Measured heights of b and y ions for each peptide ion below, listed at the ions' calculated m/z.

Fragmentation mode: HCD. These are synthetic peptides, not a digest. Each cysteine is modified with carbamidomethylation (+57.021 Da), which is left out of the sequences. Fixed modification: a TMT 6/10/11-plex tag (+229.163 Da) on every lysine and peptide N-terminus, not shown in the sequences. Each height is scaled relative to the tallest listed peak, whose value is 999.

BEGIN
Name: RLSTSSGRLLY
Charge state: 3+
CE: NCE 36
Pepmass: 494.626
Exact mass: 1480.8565
1) [182.081, 562] y1
2) [193.639, 281] b1^2+
3) [293.697, 94] b3^2+
4) [295.165, 156] y2
5) [386.271, 62] b1
6) [387.737, 94] b5^2+
7) [431.253, 250] b6^2+
8) [459.764, 281] b7^2+
9) [499.355, 31] b2
10) [537.815, 94] b8^2+
11) [564.350, 125] y4
12) [594.357, 62] b9^2+
13) [621.372, 406] y5
14) [708.404, 780] y6
15) [795.436, 999] y7
16) [896.484, 281] y8
17) [918.521, 62] b7
18) [983.516, 219] y9
19) [1096.600, 156] y10
END

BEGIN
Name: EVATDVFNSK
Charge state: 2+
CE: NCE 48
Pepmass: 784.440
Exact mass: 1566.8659
1) [359.213, 999] b1
2) [376.276, 120] y1
3) [458.281, 300] b2
4) [463.308, 110] y2
5) [529.318, 140] b3
6) [577.351, 50] y3
7) [630.366, 40] b4
8) [724.419, 40] y4
9) [745.393, 320] b5
10) [823.488, 20] y5
11) [844.461, 30] b6
END

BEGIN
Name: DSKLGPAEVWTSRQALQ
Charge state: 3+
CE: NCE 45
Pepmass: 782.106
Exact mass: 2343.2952
1) [147.076, 420] y1
2) [260.160, 110] y2
3) [345.197, 829] b1
4) [395.247, 240] b3^2+
5) [432.229, 190] b2
6) [451.789, 130] b4^2+
7) [480.300, 539] b5^2+
8) [528.826, 140] b6^2+
9) [564.345, 380] b7^2+
10) [615.357, 200] y5
11) [628.866, 999] b8^2+
12) [678.400, 290] b9^2+
13) [702.389, 150] y6
14) [789.487, 110] b3
15) [803.437, 160] y7
16) [902.571, 70] b4
17) [959.593, 60] b5
18) [989.516, 180] y8
19) [1007.560, 40] b14^2+
20) [1088.585, 120] y9
21) [1217.627, 50] y10
22) [1256.725, 60] b8
23) [1288.664, 50] y11
24) [1385.717, 70] y12
25) [1442.739, 90] y13
26) [1555.823, 60] y14
END

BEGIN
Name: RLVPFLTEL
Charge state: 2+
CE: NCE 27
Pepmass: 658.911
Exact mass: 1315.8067
1) [132.102, 20] y1
2) [261.145, 50] y2
3) [348.242, 20] b4^2+
4) [362.192, 100] y3
5) [386.271, 20] b1
6) [421.776, 50] b5^2+
7) [475.276, 20] y4
8) [478.318, 160] b6^2+
9) [499.355, 20] b2
10) [528.842, 320] b7^2+
11) [593.363, 999] b8^2+
12) [598.424, 210] b3
13) [719.397, 120] y6
14) [842.545, 50] b5
15) [955.629, 130] b6
16) [1056.677, 70] b7
17) [1185.719, 10] b8
END

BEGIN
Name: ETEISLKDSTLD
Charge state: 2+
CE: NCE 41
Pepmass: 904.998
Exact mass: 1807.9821
1) [359.213, 769] b1
2) [460.260, 270] b2
3) [589.303, 999] b3
4) [630.384, 180] b7^2+
5) [687.898, 609] b8^2+
6) [702.387, 370] b4
7) [731.414, 230] b9^2+
8) [781.938, 100] b10^2+
9) [789.419, 539] b5
10) [902.503, 160] b6
11) [907.493, 140] y6
12) [1220.694, 90] y9
END

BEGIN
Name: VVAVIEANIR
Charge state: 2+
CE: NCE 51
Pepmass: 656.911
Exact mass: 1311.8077
1) [175.119, 609] y1
2) [288.203, 110] y2
3) [329.239, 699] b1
4) [402.246, 40] y3
5) [428.307, 500] b2
6) [473.283, 200] y4
7) [499.344, 999] b3
8) [598.413, 689] b4
9) [602.326, 30] y5
10) [711.497, 150] b5
11) [715.410, 30] y6
12) [814.478, 20] y7
13) [840.539, 70] b6
14) [885.515, 30] y8
15) [984.584, 30] y9
END